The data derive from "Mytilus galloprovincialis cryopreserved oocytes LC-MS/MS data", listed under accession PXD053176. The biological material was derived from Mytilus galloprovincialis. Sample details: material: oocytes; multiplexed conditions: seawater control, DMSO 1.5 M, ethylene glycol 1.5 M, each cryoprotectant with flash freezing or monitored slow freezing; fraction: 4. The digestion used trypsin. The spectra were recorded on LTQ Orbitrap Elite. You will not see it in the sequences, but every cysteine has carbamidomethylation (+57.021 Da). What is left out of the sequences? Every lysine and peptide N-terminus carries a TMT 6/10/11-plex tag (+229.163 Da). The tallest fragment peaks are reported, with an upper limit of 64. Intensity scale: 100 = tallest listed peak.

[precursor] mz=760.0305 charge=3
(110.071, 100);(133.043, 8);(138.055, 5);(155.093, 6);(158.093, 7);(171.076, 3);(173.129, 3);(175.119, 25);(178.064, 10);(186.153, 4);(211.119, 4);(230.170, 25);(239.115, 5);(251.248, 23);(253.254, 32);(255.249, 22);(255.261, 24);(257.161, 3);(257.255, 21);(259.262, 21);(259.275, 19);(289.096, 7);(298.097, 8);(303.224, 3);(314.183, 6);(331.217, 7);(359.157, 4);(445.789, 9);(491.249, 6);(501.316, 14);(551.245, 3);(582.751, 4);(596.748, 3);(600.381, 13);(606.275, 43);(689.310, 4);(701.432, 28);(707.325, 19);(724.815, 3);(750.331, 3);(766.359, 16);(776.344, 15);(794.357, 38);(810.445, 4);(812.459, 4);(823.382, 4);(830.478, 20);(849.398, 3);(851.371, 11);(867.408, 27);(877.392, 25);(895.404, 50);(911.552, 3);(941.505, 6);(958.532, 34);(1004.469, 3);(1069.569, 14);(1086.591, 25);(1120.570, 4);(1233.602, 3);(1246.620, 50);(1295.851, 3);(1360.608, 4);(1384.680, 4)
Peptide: TCDTSTHCQQETVGLGVR
Conf.: high, 99%
Other candidates: -
Mods: only the fixed ones; Theoretical neutral mass: 2277.0681 Da; Intensity explained: 72%; Bond coverage: 14 of 17; Source protein: UPAR/Ly6 domain-containing protein (MGAL_10B032446, A0A8B6H0E9); Observed mass: 2277.070 Da; Residues whose order the peaks leave open: G14-V17
Identified fragments: 110.071 = Imm-H | 133.043 = Imm-C(cam) | 158.093 = y1-17 | 175.119 = y1 | 211.119 = int TH-28 | 230.170 = intact tag | 239.115 = int TH | 257.161 = y2-17 | 289.096 = int CQ | 298.097 = int HC | 303.224 = a1 | 314.183 = y3-17 | 331.217 = b1 | 359.157 = int QET | 491.249 = b2 | 501.316 = y5 | 596.748 = b8^2 | 600.381 = y6 | 606.275 = b3 | 689.310 = b4-18 | 701.432 = y7 | 707.325 = b4 | 724.815 = b10^2 | 766.359 = a5 | 776.344 = b5-18 | 794.357 = b5 | 812.459 = y8-18 | 830.478 = y8 | 867.408 = a6 | 877.392 = b6-18 | 895.404 = b6 | 941.505 = y9-17 | 958.532 = y9 | 1069.569 = y10-17 | 1086.591 = y10 | 1246.620 = y11